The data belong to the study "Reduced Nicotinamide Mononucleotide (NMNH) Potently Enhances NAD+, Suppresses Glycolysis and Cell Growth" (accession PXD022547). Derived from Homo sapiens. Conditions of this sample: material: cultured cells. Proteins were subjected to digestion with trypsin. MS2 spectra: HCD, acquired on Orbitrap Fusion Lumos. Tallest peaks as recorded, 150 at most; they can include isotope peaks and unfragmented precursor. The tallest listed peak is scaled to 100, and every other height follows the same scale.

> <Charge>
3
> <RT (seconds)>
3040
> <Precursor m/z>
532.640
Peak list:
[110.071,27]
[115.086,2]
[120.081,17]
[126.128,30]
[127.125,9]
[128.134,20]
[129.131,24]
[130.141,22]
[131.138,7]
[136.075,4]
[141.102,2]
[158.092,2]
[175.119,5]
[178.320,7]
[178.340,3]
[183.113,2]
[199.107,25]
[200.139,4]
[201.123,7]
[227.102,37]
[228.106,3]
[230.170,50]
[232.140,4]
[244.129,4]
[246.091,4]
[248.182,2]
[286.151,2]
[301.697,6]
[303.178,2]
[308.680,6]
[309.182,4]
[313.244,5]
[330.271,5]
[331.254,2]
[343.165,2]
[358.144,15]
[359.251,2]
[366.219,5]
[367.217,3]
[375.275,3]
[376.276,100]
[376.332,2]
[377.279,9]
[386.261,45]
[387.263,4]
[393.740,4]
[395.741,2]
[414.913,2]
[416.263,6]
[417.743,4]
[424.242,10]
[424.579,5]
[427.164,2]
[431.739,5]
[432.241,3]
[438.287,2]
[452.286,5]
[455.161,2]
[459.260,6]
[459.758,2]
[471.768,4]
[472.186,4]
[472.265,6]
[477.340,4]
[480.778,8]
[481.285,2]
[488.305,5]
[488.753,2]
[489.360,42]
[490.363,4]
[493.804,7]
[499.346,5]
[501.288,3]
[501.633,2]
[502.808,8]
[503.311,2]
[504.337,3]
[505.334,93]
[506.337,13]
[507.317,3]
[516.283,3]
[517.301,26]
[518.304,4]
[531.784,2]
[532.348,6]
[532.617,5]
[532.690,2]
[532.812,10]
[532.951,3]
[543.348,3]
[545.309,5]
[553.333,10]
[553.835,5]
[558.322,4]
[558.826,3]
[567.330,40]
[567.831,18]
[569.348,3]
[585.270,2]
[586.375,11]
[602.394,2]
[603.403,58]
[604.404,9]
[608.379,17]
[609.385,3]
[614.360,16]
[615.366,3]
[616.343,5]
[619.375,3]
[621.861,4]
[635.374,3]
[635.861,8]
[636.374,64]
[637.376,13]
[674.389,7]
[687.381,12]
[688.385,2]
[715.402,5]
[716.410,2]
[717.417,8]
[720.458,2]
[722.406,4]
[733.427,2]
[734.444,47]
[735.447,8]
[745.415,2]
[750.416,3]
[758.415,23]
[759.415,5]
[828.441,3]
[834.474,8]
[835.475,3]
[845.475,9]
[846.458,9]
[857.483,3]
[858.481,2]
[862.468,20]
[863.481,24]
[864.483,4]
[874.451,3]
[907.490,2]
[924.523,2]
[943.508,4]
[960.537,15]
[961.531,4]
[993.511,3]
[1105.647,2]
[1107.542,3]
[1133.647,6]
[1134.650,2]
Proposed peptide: FK(tmt)MPEMNIK(tmt)
ID confidence: firm, 99%
Molecular formula: C67[13C]8H124N14[15N]2O17S2
Calculated monoisotopic mass: 1594.8981 Da
Intensity explained: 63%
Cleavages seen: 7 of 8
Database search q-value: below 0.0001
Organism: Homo sapiens
Neutral mass: 1594.898 Da
Stretches of unproven order: F1-K2
Fragment assignments: 120.081 immonium F, 126.128 tag reporter, 127.125 tag reporter, 128.134 tag reporter, 129.131 tag reporter, 130.141 tag reporter, 131.138 tag reporter, 199.107 internal PE-CO, 227.102 internal PE, 228.106 internal PE isotope, 230.170 intact tag, 246.091 internal MN, 358.144 internal MPE, 359.251 y1-NH3, 367.217 b4++, 376.276 y1, 377.279 y1 isotope, 431.739 b5++, 432.241 b5++ isotope, 471.768 y6-H2O++, 472.186 internal PEMN, 477.340 a2, 480.778 y6++, 488.305 b2-NH3, 489.360 y2, 490.363 y2 isotope, 505.334 b2, 506.337 b2 isotope, 585.270 internal PEMNI, 586.375 y3-NH3, 603.403 y3, 604.404 y3 isotope, 608.379 a3, 609.385 a3 isotope, 636.374 b3, 637.376 b3 isotope, 715.402 internal K(tmt)MPE, 716.410 internal K(tmt)MPE isotope, 717.417 y4-NH3, 733.427 b4, 734.444 y4, 735.447 y4 isotope, 834.474 a5, 835.475 a5 isotope, 845.475 y5-H2O, 846.458 y5-NH3, 862.468 b5, 863.481 y5, 864.483 y5 isotope, 943.508 y6-NH3, 960.537 y6, 961.531 y6 isotope, 993.511 b6